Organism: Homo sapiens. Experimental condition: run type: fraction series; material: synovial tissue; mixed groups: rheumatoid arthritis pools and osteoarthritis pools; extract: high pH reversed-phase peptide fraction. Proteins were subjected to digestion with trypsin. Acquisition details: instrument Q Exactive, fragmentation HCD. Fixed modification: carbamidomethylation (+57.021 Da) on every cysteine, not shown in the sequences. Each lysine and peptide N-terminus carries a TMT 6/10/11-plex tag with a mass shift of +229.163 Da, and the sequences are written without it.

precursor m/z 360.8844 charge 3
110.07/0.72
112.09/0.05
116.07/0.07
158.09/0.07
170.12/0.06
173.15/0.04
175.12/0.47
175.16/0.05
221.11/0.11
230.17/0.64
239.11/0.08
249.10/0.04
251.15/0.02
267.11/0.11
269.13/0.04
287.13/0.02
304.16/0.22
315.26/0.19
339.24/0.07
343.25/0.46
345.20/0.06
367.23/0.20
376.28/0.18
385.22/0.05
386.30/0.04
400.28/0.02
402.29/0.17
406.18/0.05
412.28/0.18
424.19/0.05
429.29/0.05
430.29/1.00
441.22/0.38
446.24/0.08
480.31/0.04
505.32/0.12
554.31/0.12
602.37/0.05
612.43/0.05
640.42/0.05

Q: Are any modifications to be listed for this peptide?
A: No, nothing to report.

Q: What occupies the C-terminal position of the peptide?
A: Arginine [R].

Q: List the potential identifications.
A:
1. LSPLHER | almost certain

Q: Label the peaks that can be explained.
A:
* 430.29 = b2
* 110.07 = imm(H)
* 230.17 = whole tag
* 175.12 = y1
* 343.25 = b1
* 441.22 = y3
* 304.16 = y2
* 315.26 = a1
* 412.28 = b2-18
* 402.29 = a2
* 554.31 = y4
* 221.11 = y3^2+
* 267.11 = internal-HE
* 239.11 = internal-HE-28
* 158.09 = y1-17
* 112.09 = imm(R-17)
* 640.42 = b4
* 424.19 = y3-17
* 612.43 = a4
* 249.10 = internal-HE-18
* 287.13 = y2-17
* 251.15 = internal-LH